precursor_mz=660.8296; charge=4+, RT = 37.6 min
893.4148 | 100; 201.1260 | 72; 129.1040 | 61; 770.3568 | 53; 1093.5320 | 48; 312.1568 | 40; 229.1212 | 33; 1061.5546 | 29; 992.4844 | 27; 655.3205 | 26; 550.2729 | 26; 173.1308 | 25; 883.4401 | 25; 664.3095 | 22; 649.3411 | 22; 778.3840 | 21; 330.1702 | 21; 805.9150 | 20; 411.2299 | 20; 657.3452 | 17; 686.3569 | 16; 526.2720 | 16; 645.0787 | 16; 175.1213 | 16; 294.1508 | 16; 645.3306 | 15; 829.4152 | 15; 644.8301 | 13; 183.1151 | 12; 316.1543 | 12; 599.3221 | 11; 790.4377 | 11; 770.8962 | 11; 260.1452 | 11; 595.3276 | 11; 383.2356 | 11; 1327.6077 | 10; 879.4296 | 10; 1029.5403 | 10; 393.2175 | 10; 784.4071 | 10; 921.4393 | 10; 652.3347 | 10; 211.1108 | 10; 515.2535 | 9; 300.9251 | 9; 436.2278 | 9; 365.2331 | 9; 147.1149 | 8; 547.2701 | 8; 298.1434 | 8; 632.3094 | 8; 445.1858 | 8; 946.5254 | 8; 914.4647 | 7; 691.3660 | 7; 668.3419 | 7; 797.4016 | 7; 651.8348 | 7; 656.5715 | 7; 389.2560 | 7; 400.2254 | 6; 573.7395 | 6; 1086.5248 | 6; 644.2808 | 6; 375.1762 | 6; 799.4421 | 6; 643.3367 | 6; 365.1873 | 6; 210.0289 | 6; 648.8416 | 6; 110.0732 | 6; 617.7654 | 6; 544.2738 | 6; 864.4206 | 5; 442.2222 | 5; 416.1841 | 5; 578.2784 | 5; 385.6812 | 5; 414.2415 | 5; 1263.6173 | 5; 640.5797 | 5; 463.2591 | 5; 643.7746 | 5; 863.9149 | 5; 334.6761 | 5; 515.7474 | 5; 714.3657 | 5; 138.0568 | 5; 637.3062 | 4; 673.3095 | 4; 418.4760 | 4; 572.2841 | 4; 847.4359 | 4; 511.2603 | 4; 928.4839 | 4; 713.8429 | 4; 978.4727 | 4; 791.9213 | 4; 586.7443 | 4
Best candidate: KAVDNASIDGDKVPEAM[Oxidation]IDEDVHR
Estimated confidence: 0.99
Elemental formula: C109H178N32O42S | Calculated monoisotopic mass: 2639.2497 Da | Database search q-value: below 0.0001 | Measured neutral mass: 2639.289 Da | Order not fixed by the main ion series: K1-D4, N5-A6, G10-D11, P14-A16, D21-H23
Peak annotations: 110.0732 is immonium H, 175.1213 is y1, 183.1151 is b2-NH3, 298.1434 is internal-PEA, 316.1543 is internal-SID, 334.6761 is b7-H2O^2+, 385.6812 is y6^2+, 400.2254 is b8^2+, 414.2415 is b4, 416.1841 is internal-DGDK, 442.2222 is y7^2+, 511.2603 is b5-NH3, 515.7474 is y8^2+, 526.2720 is y4, 599.3221 is b6, 632.3094 is y11-CH4SO^2+, 637.3062 is y5-H2O, 644.8301 is parent-CH4SO^4+, 645.0787 is parent-CH4SO^4+ isotope, 645.3306 is parent-CH4SO^4+ 2nd isotope, 648.8416 is b13-NH3^2+, 655.3205 is y5, 656.5715 is parent-NH3^4+, 657.3452 is b13^2+, 664.3095 is y11^2+, 668.3419 is b7-H2O, 686.3569 is b7, 713.8429 is y12^2+, 770.3568 is y6, 797.4016 is b16-NH3^2+, 799.4421 is b8, 805.9150 is b16^2+, 863.9149 is y15^2+, 864.4206 is y15^2+ isotope, 879.4296 is b17^2+, 883.4401 is y7, 914.4647 is b9, 921.4393 is y16^2+, 1086.5248 is b11, 1263.6173 is y11-CH4SO, 1327.6077 is y11
Likely interfering peptide: EVTVDEVNAAM[Oxidation]K (2+, m/z 661.32): 147.1149 is y1, 229.1212 is b2, 294.1508 is y2, 330.1702 is b3, 365.1873 is y3, 436.2278 is y4, 550.2729 is y5, 649.3411 is y6, 673.3095 is b6, 778.3840 is y7, 893.4148 is y8, 992.4844 is y9, 1093.5320 is y10

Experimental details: Sample details: material: bacterial cells; medium: meat simulation medium; time: exponential growth phase. Protease used: trypsin. Tandem mass spectra were obtained on Q Exactive HF-X by means of HCD fragmentation.